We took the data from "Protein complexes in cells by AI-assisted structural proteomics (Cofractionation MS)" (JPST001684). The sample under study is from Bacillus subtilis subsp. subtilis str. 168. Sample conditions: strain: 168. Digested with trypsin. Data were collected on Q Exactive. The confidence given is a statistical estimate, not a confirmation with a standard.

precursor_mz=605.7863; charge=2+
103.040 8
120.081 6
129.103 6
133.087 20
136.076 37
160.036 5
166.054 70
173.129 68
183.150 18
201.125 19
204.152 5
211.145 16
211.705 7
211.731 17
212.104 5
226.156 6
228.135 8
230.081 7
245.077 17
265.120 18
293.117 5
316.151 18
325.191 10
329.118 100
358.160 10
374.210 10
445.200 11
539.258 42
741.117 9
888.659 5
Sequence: SLDELNPIYM[Oxidation]
Confidence: high
Elemental formula: C53H83N11O19S; Monoisotopic mass: 1209.5587 Da; Mass error: -0.6 ppm; Explained intensity: 82%; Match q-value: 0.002; Species: Bacillus subtilis; Residues whose order the peaks leave open: S1-L2, L5-N6, P7-I8
Fragment ions:
103.040 8 ?
120.081 6 ?
129.103 6 ?
133.087 20 ?
136.076 37 Y immonium
160.036 5 ?
166.054 70 y1
173.129 68 a2
183.150 18 int(PI-CO)
201.125 19 b2
204.152 5 ?
211.145 16 int(PI)
211.705 7 ?
211.731 17 ?
212.104 5 int(NP)
226.156 6 ?
228.135 8 int(LN)
230.081 7 ?
245.077 17 int(DE)
265.120 18 y2-CH4SO
293.117 5 ?
316.151 18 b3
325.191 10 int(LNP)
329.118 100 y2
358.160 10 int(LDE)
374.210 10 int(PIY)
445.200 11 b4
539.258 42 y4
741.117 9 ?
888.659 5 ?